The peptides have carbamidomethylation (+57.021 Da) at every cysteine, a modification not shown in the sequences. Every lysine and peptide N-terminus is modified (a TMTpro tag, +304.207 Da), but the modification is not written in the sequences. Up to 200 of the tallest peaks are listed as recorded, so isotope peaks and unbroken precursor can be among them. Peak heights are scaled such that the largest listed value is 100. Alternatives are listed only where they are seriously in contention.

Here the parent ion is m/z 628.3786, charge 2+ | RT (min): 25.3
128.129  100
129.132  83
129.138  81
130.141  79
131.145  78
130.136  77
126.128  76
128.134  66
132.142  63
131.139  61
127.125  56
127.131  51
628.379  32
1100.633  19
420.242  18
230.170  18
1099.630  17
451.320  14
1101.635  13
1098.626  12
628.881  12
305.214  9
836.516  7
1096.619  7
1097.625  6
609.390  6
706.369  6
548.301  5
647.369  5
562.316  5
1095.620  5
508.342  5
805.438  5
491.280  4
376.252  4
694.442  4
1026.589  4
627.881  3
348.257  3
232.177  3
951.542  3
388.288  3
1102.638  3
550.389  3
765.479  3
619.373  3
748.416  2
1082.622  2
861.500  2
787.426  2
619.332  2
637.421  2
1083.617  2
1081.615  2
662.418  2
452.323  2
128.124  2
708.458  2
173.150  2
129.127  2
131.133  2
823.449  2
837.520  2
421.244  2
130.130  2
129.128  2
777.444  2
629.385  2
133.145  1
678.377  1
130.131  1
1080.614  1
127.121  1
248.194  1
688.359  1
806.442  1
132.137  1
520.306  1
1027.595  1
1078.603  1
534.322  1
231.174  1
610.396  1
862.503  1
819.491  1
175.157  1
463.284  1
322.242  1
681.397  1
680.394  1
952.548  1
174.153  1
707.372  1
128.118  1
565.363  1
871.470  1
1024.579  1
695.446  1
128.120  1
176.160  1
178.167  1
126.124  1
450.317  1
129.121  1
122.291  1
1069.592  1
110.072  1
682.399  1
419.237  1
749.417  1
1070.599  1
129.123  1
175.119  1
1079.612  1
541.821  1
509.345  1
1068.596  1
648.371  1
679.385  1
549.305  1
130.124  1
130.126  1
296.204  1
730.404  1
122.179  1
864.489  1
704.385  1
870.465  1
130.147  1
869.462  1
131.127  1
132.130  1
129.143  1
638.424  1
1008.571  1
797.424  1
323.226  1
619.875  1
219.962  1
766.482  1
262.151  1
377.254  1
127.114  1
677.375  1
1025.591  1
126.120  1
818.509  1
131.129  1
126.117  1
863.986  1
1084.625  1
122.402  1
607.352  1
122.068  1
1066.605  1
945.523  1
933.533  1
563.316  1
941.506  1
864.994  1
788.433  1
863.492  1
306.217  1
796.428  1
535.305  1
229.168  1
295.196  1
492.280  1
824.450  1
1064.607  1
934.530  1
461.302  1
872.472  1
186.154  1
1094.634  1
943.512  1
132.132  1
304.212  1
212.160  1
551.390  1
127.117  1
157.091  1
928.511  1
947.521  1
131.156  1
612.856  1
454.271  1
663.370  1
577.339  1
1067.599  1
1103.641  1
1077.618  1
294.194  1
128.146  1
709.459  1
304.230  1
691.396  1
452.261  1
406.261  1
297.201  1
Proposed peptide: DAAGSVK
Est. probability: 99%
Mods: only the fixed ones
Calculated mass: 1254.7429 Da
Precursor error: -0.2 ppm
Bond coverage: 6 of 6
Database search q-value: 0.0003
Observed mass: 1254.743 Da
Order taken from the database: none
Fragment ions:
reporter ion 126.12
reporter ion 126.12
reporter ion 126.12
reporter ion 126.13
reporter ion 127.12
reporter ion 127.13
reporter ion 127.13
reporter ion 128.12
reporter ion 128.13
reporter ion 128.13
reporter ion 129.13
reporter ion 129.13
reporter ion 129.13
reporter ion 129.14
reporter ion 129.14
reporter ion 130.13
reporter ion 130.13
reporter ion 130.14
reporter ion 130.14
reporter ion 130.15
reporter ion 131.13
reporter ion 131.14
reporter ion 131.15
reporter ion 132.14
reporter ion 132.14
reporter ion 133.15
tag ion 305.21
tag ion iso1 306.22
b1 420.24
b1 iso1 421.24
y1 451.32
y1 iso1 452.32
a2 463.28
b2 491.28
b2 iso1 492.28
a3 534.32
y2 550.39
y2 iso1 551.39
b3 562.32
b3 iso1 563.32
b4 619.33
parent-H2O^2 619.37
parent-H2O^2 iso1 619.88
parent^2 628.38
parent^2 iso1 628.88
parent^2 iso2 629.39
y3 637.42
y3 iso1 638.42
a5 678.38
a5 iso1 679.39
b5-H2O 688.36
y4 694.44
y4 iso1 695.45
b5 706.37
b5 iso1 707.37
y5 765.48
y5 iso1 766.48
a6 777.44
b6-H2O 787.43
b6-H2O iso1 788.43
b6 805.44
b6 iso1 806.44
y6-H2O 818.51
y6-NH3 819.49
y6 836.52
y6 iso1 837.52

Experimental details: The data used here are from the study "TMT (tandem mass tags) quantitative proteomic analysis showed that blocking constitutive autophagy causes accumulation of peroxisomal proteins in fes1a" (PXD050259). Taxon: Arabidopsis thaliana. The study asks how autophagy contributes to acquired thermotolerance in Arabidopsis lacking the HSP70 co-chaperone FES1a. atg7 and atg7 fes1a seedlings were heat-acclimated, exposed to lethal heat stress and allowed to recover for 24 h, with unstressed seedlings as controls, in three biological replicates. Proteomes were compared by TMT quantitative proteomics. Recorded for this sample: material: seedlings; medium: MS solid medium. The digest was prepared with trypsin. Acquisition details: instrument Q Exactive HF, fragmentation HCD.